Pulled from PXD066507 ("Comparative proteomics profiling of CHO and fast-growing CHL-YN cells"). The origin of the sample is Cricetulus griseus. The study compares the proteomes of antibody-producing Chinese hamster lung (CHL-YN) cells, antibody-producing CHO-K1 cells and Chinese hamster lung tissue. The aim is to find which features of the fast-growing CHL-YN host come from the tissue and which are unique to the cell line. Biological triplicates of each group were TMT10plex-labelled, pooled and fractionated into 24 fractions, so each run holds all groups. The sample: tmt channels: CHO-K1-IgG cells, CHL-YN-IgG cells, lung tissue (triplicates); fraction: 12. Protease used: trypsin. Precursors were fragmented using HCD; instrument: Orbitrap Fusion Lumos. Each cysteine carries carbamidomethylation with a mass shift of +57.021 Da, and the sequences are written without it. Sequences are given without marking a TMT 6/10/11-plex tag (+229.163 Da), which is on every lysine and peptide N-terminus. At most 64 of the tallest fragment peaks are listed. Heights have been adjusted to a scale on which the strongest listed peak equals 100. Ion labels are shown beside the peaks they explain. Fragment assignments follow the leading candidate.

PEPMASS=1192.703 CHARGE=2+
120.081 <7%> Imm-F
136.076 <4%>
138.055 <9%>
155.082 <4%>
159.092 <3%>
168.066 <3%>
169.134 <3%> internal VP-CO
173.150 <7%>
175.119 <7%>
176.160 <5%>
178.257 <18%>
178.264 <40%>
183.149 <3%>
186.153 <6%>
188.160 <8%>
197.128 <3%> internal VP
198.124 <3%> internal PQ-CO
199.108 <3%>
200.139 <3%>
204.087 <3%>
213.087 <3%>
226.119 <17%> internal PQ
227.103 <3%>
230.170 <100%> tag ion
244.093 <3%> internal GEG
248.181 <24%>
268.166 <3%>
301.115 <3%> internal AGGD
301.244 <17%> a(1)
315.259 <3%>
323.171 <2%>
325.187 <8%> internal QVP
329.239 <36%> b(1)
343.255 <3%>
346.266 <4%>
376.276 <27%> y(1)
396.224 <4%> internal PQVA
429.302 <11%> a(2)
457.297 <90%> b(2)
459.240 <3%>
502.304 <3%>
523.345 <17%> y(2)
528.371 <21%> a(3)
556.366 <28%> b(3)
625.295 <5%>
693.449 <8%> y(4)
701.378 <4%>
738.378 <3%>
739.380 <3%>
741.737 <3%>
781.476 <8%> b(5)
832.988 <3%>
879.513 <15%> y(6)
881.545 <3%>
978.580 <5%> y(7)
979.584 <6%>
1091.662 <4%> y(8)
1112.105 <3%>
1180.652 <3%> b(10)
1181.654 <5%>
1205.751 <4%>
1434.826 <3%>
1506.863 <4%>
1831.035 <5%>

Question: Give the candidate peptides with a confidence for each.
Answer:
#1 VQVPQVAGGDLLVGEGIFK - confident